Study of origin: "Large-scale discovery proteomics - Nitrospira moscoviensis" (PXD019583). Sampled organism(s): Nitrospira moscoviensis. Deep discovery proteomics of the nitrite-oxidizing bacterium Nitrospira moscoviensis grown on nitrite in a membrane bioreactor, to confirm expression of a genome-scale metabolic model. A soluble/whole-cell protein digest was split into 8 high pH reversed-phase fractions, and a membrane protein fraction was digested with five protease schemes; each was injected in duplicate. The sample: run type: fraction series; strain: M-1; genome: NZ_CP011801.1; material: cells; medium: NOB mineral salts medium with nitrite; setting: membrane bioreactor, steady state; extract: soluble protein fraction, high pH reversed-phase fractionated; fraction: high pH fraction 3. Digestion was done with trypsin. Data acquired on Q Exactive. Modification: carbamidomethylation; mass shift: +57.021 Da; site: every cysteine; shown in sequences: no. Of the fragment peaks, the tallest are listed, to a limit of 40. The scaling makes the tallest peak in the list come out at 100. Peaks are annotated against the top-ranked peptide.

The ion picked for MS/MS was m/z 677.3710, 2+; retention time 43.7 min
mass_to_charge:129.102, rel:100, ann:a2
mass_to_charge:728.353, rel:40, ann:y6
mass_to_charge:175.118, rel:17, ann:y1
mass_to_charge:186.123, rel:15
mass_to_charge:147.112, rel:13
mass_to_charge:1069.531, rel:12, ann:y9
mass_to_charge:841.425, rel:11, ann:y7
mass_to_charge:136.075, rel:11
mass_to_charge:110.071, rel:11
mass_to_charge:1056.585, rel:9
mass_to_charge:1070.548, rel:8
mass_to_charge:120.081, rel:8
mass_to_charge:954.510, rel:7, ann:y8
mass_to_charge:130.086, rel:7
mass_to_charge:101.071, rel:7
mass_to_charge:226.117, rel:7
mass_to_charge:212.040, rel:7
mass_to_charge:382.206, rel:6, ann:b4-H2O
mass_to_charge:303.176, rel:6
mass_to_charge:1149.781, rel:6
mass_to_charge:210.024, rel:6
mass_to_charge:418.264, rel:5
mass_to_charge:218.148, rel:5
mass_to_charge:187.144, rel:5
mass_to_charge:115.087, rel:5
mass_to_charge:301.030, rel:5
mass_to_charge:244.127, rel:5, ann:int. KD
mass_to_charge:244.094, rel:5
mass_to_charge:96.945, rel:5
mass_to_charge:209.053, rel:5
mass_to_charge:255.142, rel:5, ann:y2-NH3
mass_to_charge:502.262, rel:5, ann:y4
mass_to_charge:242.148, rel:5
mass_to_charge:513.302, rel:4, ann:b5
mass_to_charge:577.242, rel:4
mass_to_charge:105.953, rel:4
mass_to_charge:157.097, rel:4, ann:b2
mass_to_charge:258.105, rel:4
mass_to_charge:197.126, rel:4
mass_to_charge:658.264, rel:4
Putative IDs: {"GVKDLLPEETPR": "99%"}
PTMs: none
Chemical formula: C59H100N16O20
Calculated monoisotopic mass: 1352.7300 Da
Matched intensity: 54%
Backbone bonds with an ion: 7 of 11
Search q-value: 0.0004
From protein: Histidine--tRNA ligase (hisS, A0A0K2GJW2)
Observed mass: 1352.727 Da
Stretches of unproven order: G1-V2, P7-E8, E9-P11